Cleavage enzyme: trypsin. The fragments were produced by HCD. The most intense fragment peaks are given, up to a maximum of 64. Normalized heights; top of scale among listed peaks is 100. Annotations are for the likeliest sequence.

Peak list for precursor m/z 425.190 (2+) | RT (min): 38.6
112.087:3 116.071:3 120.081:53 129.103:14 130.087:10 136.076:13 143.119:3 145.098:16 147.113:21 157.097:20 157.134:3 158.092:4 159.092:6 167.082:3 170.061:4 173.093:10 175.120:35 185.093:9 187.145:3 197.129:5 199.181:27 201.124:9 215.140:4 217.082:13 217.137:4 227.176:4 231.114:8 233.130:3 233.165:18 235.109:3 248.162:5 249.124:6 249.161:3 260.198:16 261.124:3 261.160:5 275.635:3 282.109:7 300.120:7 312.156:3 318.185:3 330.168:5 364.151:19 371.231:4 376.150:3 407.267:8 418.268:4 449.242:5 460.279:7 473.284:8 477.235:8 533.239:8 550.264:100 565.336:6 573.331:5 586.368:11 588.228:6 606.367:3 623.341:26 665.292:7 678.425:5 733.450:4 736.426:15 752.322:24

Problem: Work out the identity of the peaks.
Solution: 175.12 -> y1; 550.26 -> y4; 275.64 -> y4²⁺; 665.29 -> y5; 752.32 -> y6; 185.09 -> b2; 300.12 -> b3; 158.09 -> y1-NH3; 533.24 -> y4-NH3; 167.08 -> b2-H2O; 282.11 -> b3-H2O; 157.10 -> a2; 376.15 -> DPY internal; 112.09 -> imm. R-NH3; 136.08 -> imm. Y

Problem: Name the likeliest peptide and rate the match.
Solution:
1. PSDPYDR (90%)

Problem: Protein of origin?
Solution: glutathione transferase (CFC21_050062, A0A9R1G5A3), residues 87 to 93.

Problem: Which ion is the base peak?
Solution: The peak at m/z 550.264 is assigned to y4, which represents the last 4 residues (PYDR), charge 1+.

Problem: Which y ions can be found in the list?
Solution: y1, y4, y5 and y6.

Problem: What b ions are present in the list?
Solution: b2 and b3.